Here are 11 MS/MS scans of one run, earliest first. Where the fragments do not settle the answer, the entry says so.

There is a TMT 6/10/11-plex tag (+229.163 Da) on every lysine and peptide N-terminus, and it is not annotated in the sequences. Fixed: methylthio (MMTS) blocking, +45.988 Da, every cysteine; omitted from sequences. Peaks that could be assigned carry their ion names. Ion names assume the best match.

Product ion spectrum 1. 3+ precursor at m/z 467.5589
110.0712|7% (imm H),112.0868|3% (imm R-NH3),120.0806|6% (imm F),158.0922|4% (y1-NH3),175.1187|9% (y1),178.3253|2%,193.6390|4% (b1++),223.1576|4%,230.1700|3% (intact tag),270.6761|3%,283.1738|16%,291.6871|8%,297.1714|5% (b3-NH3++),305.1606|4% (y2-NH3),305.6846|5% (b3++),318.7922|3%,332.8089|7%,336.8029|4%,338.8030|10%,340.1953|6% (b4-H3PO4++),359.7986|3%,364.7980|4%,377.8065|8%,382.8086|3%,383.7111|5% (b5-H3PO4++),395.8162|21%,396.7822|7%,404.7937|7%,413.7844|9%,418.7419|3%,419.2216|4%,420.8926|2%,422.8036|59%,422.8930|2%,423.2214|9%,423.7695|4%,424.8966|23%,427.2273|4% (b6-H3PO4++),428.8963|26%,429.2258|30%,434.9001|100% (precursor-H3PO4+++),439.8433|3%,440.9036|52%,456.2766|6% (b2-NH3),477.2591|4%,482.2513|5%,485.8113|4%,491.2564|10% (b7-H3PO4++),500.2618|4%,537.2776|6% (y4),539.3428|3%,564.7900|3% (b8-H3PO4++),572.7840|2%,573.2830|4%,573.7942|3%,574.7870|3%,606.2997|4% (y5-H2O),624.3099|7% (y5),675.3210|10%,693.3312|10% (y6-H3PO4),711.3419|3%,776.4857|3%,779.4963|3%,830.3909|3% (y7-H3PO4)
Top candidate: RSHS[+79.9663]SSQFR, highly likely

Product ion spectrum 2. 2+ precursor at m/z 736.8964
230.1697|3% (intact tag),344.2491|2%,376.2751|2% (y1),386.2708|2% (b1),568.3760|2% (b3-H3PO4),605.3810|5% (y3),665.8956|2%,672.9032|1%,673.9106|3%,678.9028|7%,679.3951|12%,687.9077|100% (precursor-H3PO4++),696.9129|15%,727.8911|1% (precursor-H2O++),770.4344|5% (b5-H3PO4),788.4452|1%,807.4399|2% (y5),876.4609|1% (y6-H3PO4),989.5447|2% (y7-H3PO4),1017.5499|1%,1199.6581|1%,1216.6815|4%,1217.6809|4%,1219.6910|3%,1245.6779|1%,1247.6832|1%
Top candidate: RLS[+79.9663]SDQTK, highly likely

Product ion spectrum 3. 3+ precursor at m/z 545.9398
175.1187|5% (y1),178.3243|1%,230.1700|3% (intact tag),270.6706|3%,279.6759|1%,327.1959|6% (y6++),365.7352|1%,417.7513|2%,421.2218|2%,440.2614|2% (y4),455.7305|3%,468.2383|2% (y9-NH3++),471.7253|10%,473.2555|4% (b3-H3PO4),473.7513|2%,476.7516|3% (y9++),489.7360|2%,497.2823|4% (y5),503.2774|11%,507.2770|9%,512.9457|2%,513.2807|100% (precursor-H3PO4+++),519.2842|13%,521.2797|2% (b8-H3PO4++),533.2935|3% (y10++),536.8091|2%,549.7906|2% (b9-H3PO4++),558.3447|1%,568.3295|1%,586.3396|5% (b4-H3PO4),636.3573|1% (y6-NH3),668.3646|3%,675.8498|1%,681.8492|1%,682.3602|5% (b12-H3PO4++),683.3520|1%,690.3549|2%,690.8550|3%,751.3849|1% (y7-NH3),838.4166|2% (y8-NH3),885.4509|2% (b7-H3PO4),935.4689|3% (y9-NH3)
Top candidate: SSS[+79.9663]LPSDRGPPAR, about even; SS[+79.9663]SLPSDRGPPAR, less likely; S[+79.9663]SSLPSDRGPPAR, less likely
The peaks do not settle the modification site.

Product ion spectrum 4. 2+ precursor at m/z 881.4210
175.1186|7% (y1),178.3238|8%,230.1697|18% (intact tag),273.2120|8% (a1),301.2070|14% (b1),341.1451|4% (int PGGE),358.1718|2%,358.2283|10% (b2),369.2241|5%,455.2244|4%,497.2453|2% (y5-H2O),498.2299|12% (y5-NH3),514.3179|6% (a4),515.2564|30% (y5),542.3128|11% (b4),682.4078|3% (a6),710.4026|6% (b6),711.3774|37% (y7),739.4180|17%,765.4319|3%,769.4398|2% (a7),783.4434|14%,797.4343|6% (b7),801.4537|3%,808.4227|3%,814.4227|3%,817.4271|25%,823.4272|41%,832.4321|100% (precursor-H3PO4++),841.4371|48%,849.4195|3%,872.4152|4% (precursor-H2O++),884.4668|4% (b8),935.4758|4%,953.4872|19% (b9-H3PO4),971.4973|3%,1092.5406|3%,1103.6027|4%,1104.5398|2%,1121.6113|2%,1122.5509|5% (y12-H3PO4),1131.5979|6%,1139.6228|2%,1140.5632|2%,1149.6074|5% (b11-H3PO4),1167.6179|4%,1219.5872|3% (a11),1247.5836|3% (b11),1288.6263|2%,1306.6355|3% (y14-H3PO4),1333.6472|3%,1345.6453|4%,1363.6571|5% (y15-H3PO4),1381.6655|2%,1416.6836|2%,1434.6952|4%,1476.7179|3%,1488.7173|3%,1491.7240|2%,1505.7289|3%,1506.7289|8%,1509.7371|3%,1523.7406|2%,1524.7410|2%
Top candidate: AGPSPASSS[+79.9663]PVPGGER, almost certain

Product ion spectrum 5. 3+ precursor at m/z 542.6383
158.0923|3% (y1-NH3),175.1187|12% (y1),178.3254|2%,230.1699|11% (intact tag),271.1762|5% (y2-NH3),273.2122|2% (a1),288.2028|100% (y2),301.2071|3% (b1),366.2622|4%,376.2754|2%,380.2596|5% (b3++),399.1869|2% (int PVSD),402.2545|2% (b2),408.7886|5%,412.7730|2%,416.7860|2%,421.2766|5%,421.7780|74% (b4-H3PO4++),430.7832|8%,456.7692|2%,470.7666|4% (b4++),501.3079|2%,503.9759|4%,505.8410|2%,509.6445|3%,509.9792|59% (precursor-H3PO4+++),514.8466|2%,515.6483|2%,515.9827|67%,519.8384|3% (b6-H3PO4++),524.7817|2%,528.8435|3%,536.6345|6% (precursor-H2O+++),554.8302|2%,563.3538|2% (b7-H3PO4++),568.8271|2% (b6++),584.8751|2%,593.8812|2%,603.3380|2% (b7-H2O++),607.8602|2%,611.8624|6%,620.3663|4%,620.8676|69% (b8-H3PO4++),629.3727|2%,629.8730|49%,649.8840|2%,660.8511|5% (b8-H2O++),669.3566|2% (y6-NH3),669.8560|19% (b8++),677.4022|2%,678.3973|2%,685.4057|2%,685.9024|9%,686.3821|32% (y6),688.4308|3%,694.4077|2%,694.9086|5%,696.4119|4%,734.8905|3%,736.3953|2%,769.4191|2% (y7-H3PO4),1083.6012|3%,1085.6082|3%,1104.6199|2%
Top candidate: ATKT[+79.9663]PVSDLR, almost certain

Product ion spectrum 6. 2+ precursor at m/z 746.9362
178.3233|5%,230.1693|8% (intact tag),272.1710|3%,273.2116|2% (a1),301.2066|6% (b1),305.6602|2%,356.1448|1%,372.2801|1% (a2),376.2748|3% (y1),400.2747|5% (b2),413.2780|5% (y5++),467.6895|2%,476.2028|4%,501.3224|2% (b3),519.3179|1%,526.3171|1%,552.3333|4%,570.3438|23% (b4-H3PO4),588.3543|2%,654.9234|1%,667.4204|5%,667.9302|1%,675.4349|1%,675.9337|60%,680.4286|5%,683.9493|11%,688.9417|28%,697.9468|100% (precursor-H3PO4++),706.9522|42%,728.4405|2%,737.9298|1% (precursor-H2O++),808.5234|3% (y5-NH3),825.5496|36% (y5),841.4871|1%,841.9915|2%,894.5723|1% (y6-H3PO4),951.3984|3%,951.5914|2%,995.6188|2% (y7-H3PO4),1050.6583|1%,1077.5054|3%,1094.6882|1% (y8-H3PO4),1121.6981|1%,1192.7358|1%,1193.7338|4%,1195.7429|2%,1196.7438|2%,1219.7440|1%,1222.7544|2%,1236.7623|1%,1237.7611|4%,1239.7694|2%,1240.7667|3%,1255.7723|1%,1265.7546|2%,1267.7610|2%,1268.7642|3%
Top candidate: AVTS[+79.9663]PPRVK, almost certain

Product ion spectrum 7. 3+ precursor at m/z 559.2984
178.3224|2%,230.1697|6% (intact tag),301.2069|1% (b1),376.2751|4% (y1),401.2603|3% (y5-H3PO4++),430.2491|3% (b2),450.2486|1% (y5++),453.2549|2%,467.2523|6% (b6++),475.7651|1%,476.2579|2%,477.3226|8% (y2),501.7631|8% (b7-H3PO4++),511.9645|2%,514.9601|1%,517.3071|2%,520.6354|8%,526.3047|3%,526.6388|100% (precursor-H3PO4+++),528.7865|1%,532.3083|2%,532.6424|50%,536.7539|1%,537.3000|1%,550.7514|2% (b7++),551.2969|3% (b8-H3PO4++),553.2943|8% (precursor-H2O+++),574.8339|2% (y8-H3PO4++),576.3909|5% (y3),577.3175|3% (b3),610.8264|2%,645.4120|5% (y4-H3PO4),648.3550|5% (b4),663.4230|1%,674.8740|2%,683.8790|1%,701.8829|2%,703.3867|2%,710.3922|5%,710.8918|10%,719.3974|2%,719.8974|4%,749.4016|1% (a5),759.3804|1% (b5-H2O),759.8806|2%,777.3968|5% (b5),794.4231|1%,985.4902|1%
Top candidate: AEFAERS[+79.9663]VTK, almost certain

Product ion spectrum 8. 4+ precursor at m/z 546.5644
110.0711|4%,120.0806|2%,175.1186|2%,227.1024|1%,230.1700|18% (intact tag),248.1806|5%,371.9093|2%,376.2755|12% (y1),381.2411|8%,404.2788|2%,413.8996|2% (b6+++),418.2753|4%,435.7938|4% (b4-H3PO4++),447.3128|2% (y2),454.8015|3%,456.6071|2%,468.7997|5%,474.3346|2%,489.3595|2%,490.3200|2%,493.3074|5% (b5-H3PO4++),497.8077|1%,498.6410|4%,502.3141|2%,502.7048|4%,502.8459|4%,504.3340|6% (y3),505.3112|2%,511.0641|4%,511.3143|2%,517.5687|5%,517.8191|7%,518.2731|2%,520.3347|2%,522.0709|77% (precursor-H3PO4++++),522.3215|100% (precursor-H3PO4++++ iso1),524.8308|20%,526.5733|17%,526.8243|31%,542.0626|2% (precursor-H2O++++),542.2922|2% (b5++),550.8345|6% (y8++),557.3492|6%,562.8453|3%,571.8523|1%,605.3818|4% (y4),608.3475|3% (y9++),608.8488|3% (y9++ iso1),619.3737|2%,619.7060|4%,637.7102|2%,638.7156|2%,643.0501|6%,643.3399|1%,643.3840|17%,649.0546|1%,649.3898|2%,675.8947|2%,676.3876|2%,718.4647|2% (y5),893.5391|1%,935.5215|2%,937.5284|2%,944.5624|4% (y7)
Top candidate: LTKS[+79.9663]DRPELTGAK, more likely than not; LT[+79.9663]KSDRPELTGAK, less likely
The peaks do not settle the modification site.

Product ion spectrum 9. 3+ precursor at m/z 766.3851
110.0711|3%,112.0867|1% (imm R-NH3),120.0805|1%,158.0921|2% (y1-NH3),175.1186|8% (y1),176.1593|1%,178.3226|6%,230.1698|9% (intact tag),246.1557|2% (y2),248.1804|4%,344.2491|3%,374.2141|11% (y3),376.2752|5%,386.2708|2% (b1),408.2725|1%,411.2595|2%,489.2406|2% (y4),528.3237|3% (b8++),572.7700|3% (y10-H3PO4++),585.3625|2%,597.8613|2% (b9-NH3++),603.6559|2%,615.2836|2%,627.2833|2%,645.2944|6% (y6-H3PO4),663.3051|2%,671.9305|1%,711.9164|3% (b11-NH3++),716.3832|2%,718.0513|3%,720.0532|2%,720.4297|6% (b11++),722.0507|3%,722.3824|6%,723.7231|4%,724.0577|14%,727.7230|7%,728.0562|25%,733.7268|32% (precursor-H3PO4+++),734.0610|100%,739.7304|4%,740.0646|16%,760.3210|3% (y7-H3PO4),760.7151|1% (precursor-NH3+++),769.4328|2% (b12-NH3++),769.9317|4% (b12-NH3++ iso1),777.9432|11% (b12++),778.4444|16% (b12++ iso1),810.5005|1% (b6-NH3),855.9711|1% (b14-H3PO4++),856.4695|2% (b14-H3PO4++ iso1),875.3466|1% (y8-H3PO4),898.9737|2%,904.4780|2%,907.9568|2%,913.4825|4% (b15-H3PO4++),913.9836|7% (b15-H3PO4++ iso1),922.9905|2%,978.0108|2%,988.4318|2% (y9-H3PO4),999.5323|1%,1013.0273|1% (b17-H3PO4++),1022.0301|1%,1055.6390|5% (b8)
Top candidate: RLTGGLLDRLDDSS[+79.9663]DQAR, more likely than not; RLTGGLLDRLDDS[+79.9663]SDQAR, less likely
The peaks do not settle the modification site.

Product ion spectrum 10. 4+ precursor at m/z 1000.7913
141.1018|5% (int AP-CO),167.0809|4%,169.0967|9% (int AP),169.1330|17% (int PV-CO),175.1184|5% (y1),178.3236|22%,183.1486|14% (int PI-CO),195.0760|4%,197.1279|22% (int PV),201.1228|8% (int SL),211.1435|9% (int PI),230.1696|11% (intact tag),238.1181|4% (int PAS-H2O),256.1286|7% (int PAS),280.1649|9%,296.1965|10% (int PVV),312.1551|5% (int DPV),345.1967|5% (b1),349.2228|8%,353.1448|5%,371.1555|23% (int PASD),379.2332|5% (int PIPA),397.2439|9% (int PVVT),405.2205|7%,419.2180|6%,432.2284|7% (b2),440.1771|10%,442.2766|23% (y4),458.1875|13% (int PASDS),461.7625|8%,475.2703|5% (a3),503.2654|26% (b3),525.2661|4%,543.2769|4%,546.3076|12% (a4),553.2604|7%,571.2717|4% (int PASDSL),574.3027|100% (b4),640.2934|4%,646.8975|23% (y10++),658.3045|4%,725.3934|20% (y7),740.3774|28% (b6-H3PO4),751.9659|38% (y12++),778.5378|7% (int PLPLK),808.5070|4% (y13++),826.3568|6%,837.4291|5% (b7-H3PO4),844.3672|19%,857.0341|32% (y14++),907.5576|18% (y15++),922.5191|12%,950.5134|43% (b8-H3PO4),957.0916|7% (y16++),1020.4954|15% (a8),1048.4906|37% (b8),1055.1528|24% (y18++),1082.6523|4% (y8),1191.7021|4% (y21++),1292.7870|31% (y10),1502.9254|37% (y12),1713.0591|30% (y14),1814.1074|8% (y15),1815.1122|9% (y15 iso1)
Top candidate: DSAAPS[+79.9663]PIPASDSLSADPVVTPLPLPLKPGEPGLR, almost certain

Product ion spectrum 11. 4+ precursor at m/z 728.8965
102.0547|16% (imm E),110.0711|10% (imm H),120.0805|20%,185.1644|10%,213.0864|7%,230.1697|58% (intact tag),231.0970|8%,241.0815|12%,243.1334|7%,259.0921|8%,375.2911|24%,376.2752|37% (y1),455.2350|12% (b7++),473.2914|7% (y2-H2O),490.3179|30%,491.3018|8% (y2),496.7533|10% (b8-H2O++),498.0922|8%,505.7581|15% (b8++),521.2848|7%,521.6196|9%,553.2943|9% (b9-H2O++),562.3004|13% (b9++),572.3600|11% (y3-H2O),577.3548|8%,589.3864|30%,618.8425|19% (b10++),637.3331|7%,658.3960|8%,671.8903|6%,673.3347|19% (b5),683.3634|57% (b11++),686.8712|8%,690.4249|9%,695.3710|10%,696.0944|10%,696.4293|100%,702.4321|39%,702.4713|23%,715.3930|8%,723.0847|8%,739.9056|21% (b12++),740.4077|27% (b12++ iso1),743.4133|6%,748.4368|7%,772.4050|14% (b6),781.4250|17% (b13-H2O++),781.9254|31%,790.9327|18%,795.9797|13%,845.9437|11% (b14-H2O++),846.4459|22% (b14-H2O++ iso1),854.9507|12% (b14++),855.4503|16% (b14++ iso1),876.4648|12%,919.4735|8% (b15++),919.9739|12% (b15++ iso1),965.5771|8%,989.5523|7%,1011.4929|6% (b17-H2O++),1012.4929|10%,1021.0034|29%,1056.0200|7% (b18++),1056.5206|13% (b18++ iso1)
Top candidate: GSSPDVHTLLEITEESDAVLVDK, highly likely

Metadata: In terms of species, the sample is from Mus musculus. Enzyme: trypsin. MS used: Orbitrap Fusion Lumos.